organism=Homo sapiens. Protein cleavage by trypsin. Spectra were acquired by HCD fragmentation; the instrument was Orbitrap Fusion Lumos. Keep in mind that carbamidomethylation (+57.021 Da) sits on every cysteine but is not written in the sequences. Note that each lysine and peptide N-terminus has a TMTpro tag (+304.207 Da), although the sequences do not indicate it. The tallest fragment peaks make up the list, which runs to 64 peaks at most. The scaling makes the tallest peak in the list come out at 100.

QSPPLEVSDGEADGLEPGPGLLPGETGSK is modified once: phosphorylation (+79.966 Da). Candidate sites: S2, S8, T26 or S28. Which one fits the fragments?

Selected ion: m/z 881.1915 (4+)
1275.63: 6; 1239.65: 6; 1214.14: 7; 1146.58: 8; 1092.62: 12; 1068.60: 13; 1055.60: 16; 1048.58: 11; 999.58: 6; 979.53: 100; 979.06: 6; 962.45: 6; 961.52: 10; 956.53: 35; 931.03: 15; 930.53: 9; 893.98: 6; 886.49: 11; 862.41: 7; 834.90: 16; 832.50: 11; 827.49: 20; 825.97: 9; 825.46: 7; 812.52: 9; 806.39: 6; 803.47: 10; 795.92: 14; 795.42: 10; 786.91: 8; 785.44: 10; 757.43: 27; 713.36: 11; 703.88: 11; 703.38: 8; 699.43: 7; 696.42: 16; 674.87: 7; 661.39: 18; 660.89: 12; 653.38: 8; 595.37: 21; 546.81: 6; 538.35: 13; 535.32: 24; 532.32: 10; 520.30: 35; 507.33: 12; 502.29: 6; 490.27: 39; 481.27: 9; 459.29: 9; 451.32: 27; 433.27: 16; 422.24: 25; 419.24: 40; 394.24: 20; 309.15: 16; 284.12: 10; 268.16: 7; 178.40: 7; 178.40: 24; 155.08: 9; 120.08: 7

Site assignment: S8 (QSPPLEVS(ph)DGEADGLEPGPGLLPGETGSK). Fits S8, not S2: b2 at 520.30, b5 at 827.49 and b6 at 956.53. The ions y7^2 at 490.27, y13^2 at 757.43 and y7 at 979.53 fit S8 and not T26. When tested against y7^2 at 490.27, y13^2 at 757.43 and y7 at 979.53, the placement at S8 holds and the placement at S28 does not.

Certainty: 0.99
Fragment matches:
y7 979.53
y7^2 490.27
b6 956.53
b2 520.30
y13^2 757.43
y1 451.32
internal PGPGL 422.24
internal PGPGLL 535.32
y3 595.37
b5 827.49
y4 696.42
b7 1055.60
b1 433.27
internal PGPG 309.15
y2 538.35
y8 1092.62
y7-H2O 961.52
internal EPG 284.12
internal PG 155.08
y7-H2O^2 481.27
internal PGL 268.16
y5 825.46
b9-H3PO4 1239.65
b2-H2O 502.29
y8^2 546.81